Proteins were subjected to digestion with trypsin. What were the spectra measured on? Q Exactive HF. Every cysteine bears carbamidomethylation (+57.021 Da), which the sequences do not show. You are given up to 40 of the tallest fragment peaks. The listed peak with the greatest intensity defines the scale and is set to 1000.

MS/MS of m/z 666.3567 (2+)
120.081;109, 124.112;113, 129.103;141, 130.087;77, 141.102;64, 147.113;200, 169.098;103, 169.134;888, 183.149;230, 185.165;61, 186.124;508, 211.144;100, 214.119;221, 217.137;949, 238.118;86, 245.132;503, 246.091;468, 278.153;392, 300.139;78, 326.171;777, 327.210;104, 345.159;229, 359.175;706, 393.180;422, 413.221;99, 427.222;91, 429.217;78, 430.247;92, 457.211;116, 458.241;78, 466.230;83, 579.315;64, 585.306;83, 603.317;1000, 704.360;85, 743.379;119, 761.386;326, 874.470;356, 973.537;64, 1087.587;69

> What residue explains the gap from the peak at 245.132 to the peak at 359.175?
Measured gap 114.043 versus residue mass 114.043: a match to asparagine (N).

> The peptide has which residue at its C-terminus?
The residue is lysine (K).

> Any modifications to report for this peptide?
No, none to report.

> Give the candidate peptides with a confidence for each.
1) IMNVLGTPIDMK [0.99]

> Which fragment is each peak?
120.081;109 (?), 124.112;113 (?), 129.103;141 (y1-H2O), 130.087;77 (y1-NH3), 141.102;64 (?), 147.113;200 (y1), 169.098;103 (?), 169.134;888 (?), 183.149;230 (int. PI-CO), 185.165;61 (?), 186.124;508 (int. NV-CO), 211.144;100 (int. PI), 214.119;221 (int. NV), 217.137;949 (a2), 238.118;86 (?), 245.132;503 (b2), 246.091;468 (int. MN), 278.153;392 (y2), 300.139;78 (?), 326.171;777 (int. PID), 327.210;104 (?), 345.159;229 (int. MNV), 359.175;706 (b3), 393.180;422 (y3), 413.221;99 (?), 427.222;91 (?), 429.217;78 (?), 430.247;92 (a4), 457.211;116 (int. PIDM), 458.241;78 (b4), 466.230;83 (?), 579.315;64 (?), 585.306;83 (y5-H2O), 603.317;1000 (y5), 704.360;85 (y6), 743.379;119 (y7-H2O), 761.386;326 (y7), 874.470;356 (y8), 973.537;64 (y9), 1087.587;69 (y10)

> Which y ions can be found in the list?
y1, y2, y3, y5, y6, y7, y8, y9 and y10.

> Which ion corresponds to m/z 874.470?
m/z 874.470 represents y8, namely the last 8 residues (LGTPIDMK), charge 1+.

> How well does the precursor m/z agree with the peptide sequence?
The error is 0.0 ppm relative to the theoretical m/z of 666.3567.

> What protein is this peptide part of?
ATP synthase subunit beta (atpD, B4F0E7, Proteus mirabilis), residues 88 to 99.